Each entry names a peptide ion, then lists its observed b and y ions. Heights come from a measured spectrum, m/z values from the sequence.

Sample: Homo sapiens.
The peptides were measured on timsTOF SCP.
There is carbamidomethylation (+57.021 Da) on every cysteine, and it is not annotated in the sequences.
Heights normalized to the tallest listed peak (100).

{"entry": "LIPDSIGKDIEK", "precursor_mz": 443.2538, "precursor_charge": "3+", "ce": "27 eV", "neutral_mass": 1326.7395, "mzs": [445.2531, 504.2664, 551.2930, 632.3614, 689.3828, 802.4669, 889.4989, 1004.5259], "intensities": [81, 90, 90, 87, 75, 100, 42, 84], "assignment": ["y8++", "y4", "y10++", "y5", "y6", "y7", "y8", "y9"]}

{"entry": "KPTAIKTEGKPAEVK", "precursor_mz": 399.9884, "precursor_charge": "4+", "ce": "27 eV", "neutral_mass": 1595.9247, "mzs": [327.2027, 375.2238, 398.2398, 446.2609, 511.3239, 543.3137, 686.3958, 728.4301, 857.4727, 958.5204], "intensities": [46, 25, 54, 51, 71, 100, 72, 79, 40, 60], "assignment": ["b3", "y3", "b4", "y4", "b5", "y5", "y13++", "y7", "y8", "y9"]}

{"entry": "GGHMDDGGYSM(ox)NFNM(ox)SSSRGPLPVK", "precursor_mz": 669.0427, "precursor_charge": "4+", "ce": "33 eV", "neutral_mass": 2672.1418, "mzs": [343.2340, 498.1765, 514.2984, 610.3923, 613.2035, 644.8375, 670.2250, 727.2464, 775.3932, 853.5254, 890.3098, 973.9586, 977.3418], "intensities": [63, 71, 81, 58, 87, 100, 59, 68, 90, 44, 83, 88, 51], "assignment": ["y3", "b5", "y10++", "y6", "b6", "y12++", "b7", "b8", "y14++", "y8", "b9", "y17++", "b10"]}